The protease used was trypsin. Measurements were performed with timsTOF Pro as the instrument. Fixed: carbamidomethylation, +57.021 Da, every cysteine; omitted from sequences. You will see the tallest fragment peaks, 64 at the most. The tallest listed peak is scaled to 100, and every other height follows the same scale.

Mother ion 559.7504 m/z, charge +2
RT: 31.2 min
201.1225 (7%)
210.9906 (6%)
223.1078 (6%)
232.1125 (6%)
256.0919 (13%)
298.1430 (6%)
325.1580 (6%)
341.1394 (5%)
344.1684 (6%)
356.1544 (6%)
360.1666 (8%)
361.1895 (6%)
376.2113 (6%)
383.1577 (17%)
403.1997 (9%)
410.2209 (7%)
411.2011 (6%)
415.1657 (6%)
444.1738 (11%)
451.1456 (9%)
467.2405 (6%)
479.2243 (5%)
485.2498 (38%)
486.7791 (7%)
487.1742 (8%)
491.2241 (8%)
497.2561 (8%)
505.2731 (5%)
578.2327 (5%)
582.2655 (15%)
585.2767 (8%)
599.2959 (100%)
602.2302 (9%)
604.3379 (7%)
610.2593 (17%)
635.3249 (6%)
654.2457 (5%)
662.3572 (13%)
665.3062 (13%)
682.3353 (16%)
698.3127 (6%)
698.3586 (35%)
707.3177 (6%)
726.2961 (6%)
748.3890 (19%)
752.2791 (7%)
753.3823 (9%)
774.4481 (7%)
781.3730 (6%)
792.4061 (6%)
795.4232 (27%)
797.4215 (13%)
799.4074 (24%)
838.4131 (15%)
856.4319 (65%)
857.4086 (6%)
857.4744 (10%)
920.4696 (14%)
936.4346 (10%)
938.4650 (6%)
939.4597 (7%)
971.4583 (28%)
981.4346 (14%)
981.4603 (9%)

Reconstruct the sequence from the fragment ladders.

Precursor m/z 559.7504 at 2+ works out to 1117.486 Da neutral mass.

In the y series, reading runs from the C-terminus and begins at water plus a proton (19.018):
y ion 485.2498: +466.2320 = an unresolved gap
y ion 599.2959: +114.0461 = N
y ion 698.3586: +99.0627 = V
y ion 799.4074: +101.0488 = T
y ion 856.4319: +57.0245 = G
y ion 971.4583: +115.0264 = D
Remaining mass between the last y ion and MH+: 147.04 = M(+15.99)

From these steps alone: M(+15.99)DGTVN<466.2320>.

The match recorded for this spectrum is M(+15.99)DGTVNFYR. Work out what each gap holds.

FYR weighs 466.233, for the gap of 466.2320.
Its calculated mass is 1117.486 Da, and the precursor gives 1117.486.

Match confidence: 99%
Assigned peaks:
256.0919,b3-CH4SO
361.1895,int(VNF)
467.2405,y3-H2O
485.2498,y3
582.2655,y4-NH3
599.2959,y4
698.3586,y5
799.4074,y6
838.4131,y7-H2O
856.4319,y7
971.4583,y8